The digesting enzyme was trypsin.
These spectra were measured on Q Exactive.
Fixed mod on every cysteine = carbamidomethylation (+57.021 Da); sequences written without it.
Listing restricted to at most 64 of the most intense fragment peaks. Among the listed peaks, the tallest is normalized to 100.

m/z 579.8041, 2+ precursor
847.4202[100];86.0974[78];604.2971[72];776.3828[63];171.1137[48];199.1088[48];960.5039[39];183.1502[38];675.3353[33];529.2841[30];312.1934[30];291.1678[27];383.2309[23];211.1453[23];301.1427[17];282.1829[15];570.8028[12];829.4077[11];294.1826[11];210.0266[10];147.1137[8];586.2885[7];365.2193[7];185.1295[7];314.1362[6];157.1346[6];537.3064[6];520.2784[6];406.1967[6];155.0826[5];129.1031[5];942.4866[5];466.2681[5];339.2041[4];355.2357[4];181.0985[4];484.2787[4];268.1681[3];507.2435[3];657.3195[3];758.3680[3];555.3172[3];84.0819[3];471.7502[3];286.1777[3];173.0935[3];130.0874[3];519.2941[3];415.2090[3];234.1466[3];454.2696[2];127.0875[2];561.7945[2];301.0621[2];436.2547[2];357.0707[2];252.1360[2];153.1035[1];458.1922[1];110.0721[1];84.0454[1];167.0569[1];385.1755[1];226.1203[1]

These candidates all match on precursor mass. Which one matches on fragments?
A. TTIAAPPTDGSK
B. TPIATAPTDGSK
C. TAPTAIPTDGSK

B, which is TPIATAPTDGSK.

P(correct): 99%
Ion assignments: 84.0819 imm(K-NH3), 86.0974 imm(L/I), 129.1031 y1-H2O, 130.0874 y1-NH3, 147.1137 y1, 155.0826 internal-AT-H2O, 157.1346 internal-IA-CO, 171.1137 a2, 173.0935 internal-AT, 181.0985 b2-H2O, 183.1502 internal-PI-CO, 185.1295 internal-IA, 199.1088 b2, 211.1453 internal-PI, 234.1466 y2, 268.1681 internal-IAT-H2O, 282.1829 internal-PIA, 286.1777 internal-IAT, 291.1678 y3, 294.1826 b3-H2O, 312.1934 b3, 314.1362 internal-PTD, 355.2357 a4, 365.2193 b4-H2O, 383.2309 b4, 385.1755 internal-APTD, 406.1967 y4, 415.2090 y9-H2O²⁺, 454.2696 internal-PIATA, 458.1922 internal-PTDGS, 466.2681 b5-H2O, 471.7502 y10-H2O²⁺, 484.2787 b5, 507.2435 y5, 520.2784 y11-H2O²⁺, 529.2841 y11²⁺, 537.3064 b6-H2O, 555.3172 b6, 570.8028 precursor-H2O²⁺, 586.2885 y6-H2O, 604.2971 y6, 657.3195 y7-H2O, 675.3353 y7, 758.3680 y8-H2O, 776.3828 y8, 829.4077 y9-H2O, 847.4202 y9, 942.4866 y10-H2O, 960.5039 y10